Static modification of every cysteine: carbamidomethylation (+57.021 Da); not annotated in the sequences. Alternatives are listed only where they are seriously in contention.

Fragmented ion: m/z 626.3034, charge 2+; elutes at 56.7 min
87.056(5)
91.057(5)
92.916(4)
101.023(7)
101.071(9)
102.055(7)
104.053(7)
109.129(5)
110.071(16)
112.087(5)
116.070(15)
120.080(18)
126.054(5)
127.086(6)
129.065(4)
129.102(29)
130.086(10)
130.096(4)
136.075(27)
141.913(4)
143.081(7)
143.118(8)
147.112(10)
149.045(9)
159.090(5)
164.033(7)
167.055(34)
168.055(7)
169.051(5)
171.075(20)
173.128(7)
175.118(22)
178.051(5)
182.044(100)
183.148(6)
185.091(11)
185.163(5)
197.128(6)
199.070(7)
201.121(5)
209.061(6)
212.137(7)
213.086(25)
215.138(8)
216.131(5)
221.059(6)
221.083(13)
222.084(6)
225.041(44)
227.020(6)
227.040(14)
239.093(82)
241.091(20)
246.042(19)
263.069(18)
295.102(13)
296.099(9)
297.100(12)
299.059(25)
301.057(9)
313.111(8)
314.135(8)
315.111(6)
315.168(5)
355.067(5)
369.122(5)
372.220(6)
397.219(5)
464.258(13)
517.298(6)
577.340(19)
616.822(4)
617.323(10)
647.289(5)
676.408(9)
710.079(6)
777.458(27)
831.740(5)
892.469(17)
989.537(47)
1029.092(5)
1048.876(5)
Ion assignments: 175.118 (y1+); 464.258 (y4+); 577.340 (y5+); 676.408 (y6+); 777.458 (y7+); 989.537 (y9+); 263.069 (b2+); 199.070 (b2-CH4SO+); 104.053 (imm. M); 112.087 (imm. R-NH3); 120.080 (imm. F)
Suggested sequence: DM(ox)PDTVLFAAR
Reliability: confident
Modifications: oxidation on M2
Calculated monoisotopic mass: 1250.5965 Da
Explained intensity: 18%
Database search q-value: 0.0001
Protein: DUF4261 domain-containing protein (NITMOv2_4327, A0A0K2GIA8)
Organism: Nitrospira moscoviensis

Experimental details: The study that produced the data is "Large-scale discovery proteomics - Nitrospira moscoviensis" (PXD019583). The sample is from Nitrospira moscoviensis. Sample conditions: run type: fraction series; strain: M-1; genome: NZ_CP011801.1; material: cells; medium: NOB mineral salts medium with nitrite; setting: membrane bioreactor, steady state; extract: soluble protein fraction, high pH reversed-phase fractionated; fraction: high pH fraction 4. Proteolytic enzyme: trypsin. The measurements were made on Q Exactive.